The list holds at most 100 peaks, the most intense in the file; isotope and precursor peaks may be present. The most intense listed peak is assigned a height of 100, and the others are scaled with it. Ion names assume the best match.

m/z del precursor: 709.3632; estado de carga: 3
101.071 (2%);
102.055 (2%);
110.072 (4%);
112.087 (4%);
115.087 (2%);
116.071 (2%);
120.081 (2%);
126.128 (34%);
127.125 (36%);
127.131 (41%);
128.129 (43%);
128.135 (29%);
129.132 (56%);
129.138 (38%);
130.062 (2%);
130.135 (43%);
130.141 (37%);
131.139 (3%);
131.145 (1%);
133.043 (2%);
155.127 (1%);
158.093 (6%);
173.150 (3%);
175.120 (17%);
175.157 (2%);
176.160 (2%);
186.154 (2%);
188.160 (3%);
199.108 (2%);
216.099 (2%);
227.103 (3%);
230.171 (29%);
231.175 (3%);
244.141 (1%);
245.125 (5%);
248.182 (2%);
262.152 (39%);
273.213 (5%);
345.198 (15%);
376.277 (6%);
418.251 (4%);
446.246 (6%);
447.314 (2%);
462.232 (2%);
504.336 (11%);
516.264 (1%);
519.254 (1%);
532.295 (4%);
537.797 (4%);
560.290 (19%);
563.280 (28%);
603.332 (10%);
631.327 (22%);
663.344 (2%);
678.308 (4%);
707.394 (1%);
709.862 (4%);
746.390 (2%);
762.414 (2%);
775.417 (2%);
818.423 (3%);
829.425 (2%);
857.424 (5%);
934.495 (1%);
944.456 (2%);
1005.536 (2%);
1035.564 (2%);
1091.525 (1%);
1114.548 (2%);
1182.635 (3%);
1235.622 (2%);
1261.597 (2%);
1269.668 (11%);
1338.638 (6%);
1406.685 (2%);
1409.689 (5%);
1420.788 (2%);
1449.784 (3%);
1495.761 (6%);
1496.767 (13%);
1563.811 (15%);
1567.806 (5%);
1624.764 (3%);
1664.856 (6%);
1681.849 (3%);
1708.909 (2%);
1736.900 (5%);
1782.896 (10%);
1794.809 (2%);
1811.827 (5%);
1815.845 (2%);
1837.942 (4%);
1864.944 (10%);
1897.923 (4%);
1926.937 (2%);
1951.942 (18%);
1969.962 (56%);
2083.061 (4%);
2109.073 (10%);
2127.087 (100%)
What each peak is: 175.120 y1 +R; 262.152 y2 +S; 462.232 y4 +AE; 563.280 y5 +T; 678.308 y6 +D; 1035.564 y7 +K[+229.1629]; 1182.635 y8 +F; 1269.668 y9 +S; 1495.761 y11 +PE; 345.198 b1 +[+229.1629]-D; 446.246 b2 +T; 560.290 b3 +N; 631.327 b4 +A; 857.424 b6 +PE; 944.456 b7 +S; 1091.525 b8 +F; 1563.811 b10 +K[+229.1629]D; 1664.856 b11 +T; 1864.944 b13 +AE; 158.093 y1-NH3; 244.141 y2-H2O; 245.125 y2-NH3; 418.251 a2; 532.295 a3; 603.332 a4; 829.425 a6; 707.394 internal-SFK[+229.1629]D; 102.055 imm(E); 112.087 imm(R-NH3); 120.081 imm(F); 230.171 intact tag; 126.128 tag reporter; 127.125 tag reporter; 127.131 tag reporter; 128.129 tag reporter; 128.135 tag reporter; 129.132 tag reporter; 129.138 tag reporter; 130.135 tag reporter; 130.141 tag reporter; 131.139 tag reporter; 131.145 tag reporter; 231.175 intact tag iso1
Peptide: [+229.1629]-DTNAPESFK[+229.1629]DTAESR
Match confidence: 99%
Runners-up: none
Molecular formula: C84[13C]8H146N22[15N]2O33
Precursor error: -0.7 ppm
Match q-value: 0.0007
Observed mass: 2125.068 Da
Residues whose order the peaks leave open: P5-E6, A12-E13

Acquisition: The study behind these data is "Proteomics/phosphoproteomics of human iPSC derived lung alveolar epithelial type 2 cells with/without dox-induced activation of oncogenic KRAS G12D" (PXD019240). The specimen is from Homo sapiens. Sample details: strain: iPSC line with NKX2-1 GFP and SFTPC tdTomato reporters; material: iPSC-derived alveolar epithelial type 2 cells; genotype: doxycycline-inducible KRAS G12D in AAVS1; extract: whole proteome; tmt mix: doxycycline vs vehicle. Enzymatic digestion was performed using trypsin. Mass spectrometer used: Q Exactive HF-X. The software merged each recognised isotope cluster into one peak at charge 1.